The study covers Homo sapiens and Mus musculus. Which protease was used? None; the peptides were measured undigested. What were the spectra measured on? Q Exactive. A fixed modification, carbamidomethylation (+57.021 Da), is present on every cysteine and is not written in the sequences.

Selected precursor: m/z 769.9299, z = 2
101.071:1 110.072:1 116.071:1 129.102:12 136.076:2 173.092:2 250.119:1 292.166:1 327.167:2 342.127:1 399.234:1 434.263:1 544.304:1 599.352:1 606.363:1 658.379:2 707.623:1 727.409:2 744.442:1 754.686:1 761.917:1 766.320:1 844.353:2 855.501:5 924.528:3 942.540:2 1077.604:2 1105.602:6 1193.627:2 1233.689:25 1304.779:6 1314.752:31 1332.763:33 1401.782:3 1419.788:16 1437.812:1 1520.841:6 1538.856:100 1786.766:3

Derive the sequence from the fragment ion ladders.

The neutral mass is 1537.845 Da for the 2+ precursor at m/z 769.9299.

The b ions, taken from the N-terminus, build up from a proton (1.007):
b 399.234: +398.227 = an unread stretch
b 599.352: +200.118 = a gap consistent with L/I + S, or T + V
b 727.409: +128.057 = Q
b 855.501: +128.092 = K
b 942.540: +87.039 = S
b 1105.602: +163.062 = Y
b 1233.689: +128.087 = K
b 1332.763: +99.074 = V
b 1419.788: +87.025 = S
(MH+ - H2O) less the final b ion: 101.05 = T

These steps get as far as <gap 398.227><gap 200.118>QKSYKVST, leaving the gaps open.

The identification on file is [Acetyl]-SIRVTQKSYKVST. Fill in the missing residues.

[Acetyl]-SIR weighs 398.228, for the gap of 398.227.
VT weighs 200.116, for the gap of 200.118.
Total: 1537.846 Da calculated, 1537.845 Da from the precursor.

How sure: secure
Interpreted peaks:
101.071	immonium Q
136.076	immonium Y
292.166	int YK
399.234	b3
434.263	y4
544.304	b9-H2O^2
599.352	b5
658.379	b11-NH3^2
727.409	b6
855.501	b7
924.528	b8-H2O
942.540	b8
1077.604	a9
1105.602	b9
1233.689	b10
1314.752	b11-H2O
1332.763	b11
1401.782	b12-H2O
1419.788	b12
1538.856	prec